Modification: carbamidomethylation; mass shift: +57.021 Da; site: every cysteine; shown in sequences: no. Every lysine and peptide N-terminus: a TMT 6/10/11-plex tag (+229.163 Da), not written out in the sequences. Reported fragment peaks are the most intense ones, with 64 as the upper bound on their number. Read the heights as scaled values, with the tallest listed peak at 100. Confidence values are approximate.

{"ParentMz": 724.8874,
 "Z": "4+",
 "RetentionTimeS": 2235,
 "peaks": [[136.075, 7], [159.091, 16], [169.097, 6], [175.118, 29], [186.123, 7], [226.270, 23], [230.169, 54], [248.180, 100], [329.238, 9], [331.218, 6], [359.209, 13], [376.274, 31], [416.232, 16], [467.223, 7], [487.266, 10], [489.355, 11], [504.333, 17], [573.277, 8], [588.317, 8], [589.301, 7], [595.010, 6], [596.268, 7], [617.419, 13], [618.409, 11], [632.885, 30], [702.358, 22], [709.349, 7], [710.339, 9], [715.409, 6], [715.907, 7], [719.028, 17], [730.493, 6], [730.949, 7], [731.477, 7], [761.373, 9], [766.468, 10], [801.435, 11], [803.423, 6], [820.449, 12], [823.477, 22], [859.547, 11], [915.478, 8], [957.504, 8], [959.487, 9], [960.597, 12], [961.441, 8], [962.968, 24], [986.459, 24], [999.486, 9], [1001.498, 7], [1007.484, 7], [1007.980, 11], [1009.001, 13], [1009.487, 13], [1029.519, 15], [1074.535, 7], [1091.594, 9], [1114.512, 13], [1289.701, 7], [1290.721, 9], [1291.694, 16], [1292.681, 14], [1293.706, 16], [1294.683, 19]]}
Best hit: VVTTNYKPVANHQYNIEYER, 0.99
Error: -2.8 ppm
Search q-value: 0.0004
Protein match: General transcription factor IIF subunit 2 (GTF2F2, P13984)
Protein positions: 148-167
Observed mass: 2895.520 Da
Order taken from the database: V2-K7, P8-V9, Y14-N15, Y18-E19
Fragment matches: 175.118 -> y1, 467.223 -> y3, 596.268 -> y4, 709.349 -> y5, 986.459 -> y7, 1114.512 -> y8, 329.238 -> b1, 632.885 -> b7++, 730.949 -> b9++, 766.468 -> b10++, 823.477 -> b11++, 595.010 -> b12+++, 136.075 -> imm(Y), 230.169 -> intact tag

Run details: Source organism: Homo sapiens. Recorded for this sample: strain: SaOS-2; material: osteosarcoma cells; tmt mix: MST4 overexpression and empty vector control, three replicates each. The peptides come from proteins digested with trypsin. Instrument used: Orbitrap Fusion. Fragmentation used: HCD.